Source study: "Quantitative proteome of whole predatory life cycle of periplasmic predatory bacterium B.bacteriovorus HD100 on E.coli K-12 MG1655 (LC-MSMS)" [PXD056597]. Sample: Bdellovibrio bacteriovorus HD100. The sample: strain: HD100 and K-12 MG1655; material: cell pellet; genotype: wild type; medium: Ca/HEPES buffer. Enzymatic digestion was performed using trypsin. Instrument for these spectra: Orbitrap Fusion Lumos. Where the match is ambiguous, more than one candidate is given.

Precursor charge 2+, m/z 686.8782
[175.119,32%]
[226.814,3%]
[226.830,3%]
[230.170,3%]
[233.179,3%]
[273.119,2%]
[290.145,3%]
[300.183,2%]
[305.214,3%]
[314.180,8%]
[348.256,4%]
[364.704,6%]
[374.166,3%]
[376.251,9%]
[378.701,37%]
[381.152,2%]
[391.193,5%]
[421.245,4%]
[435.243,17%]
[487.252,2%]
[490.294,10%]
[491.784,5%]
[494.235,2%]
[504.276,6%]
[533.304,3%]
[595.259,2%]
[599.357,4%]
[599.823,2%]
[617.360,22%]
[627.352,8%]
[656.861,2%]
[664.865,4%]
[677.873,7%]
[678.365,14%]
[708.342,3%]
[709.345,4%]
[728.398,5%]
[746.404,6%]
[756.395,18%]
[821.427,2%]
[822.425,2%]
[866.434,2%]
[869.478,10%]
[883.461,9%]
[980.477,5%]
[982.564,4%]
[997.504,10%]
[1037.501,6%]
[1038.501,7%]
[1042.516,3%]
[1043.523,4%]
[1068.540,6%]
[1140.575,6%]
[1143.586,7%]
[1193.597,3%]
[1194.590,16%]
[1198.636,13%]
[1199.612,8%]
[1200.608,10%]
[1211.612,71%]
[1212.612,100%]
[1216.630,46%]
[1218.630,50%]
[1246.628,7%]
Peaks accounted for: {"y1": 175.119, "y2-NH3": 273.119, "y2": 290.145, "whole tag": 305.214, "a1": 348.256, "y6-H2O++": 364.704, "y3-NH3": 374.166, "b1": 376.251, "b4++": 378.701, "internal-NHE": 381.152, "y3": 391.193, "b5++": 435.243, "y4-NH3": 487.252, "b2": 490.294, "b6++": 491.784, "internal-NHEI": 494.235, "y4": 504.276, "b7-H2O++": 533.304, "a3": 599.357, "b8++": 599.823, "y5": 617.360, "b3": 627.352, "parent-H2O++": 677.873, "parent-NH3++": 678.365, "y6-H2O": 728.398, "y6": 746.404, "b4": 756.395, "y7-NH3": 866.434, "b5": 869.478, "y7": 883.461, "y8-NH3": 980.477, "b6": 982.564, "y8": 997.504, "b8": 1198.636}
Best candidate: (tmtpro)-ANHEILTDR
Confidence in the match: 99%
Modified residues: a TMTpro tag on the N-terminus | Calculated monoisotopic mass: 1371.7431 Da | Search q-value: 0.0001 | Protein: Restriction endonuclease type I HsdR N-terminal domain-containing protein (Bd2673, Q6MJU5) | Residues: 221-229